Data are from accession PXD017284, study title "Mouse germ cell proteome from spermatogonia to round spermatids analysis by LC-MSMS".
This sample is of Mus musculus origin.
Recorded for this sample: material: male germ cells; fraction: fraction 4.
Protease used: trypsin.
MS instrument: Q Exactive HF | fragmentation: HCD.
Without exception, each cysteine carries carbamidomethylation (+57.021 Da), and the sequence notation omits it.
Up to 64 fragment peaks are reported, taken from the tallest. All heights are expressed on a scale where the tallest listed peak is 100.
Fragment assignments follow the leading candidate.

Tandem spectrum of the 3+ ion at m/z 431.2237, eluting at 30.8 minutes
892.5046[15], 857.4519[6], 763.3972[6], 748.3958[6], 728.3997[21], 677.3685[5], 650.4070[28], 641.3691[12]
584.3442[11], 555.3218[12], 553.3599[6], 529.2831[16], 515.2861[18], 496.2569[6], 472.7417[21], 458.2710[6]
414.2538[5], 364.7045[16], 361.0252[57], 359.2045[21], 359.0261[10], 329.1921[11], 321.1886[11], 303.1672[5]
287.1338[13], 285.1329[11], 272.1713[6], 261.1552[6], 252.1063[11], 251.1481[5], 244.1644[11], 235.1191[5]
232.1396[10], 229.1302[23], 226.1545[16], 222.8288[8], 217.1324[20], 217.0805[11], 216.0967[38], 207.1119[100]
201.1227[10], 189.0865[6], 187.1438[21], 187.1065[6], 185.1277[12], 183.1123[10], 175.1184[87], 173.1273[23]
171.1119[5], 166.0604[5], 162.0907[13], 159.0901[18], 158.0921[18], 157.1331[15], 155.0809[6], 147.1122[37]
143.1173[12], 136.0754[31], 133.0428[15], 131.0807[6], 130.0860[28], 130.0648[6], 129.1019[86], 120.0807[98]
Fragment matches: 207.1119 a2, 120.0807 imm(F), 175.1184 y1, 359.2045 y3, 472.7417 y9^2, 728.3997 y7, 158.0921 y1-NH3, 529.2831 y10^2, 364.7045 y7^2, 641.3691 y6, 584.3442 y5, 321.1886 y6^2, 857.4519 y8
Interpretation: SFLSESGPKPSR, 99%
PTMs: none | Chemical formula: C56H90N16O19 | Precursor mass error: -5.8 ppm | Explained intensity: 37% | Backbone bonds with an ion: 8 of 11 | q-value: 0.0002 | Protein: Sentrin-specific protease 7 (Senp7, Q8BUH8) | Precursor neutral mass: 1290.649 Da | Residues the ladder does not order: S1-F2, P8-K9, P10-S11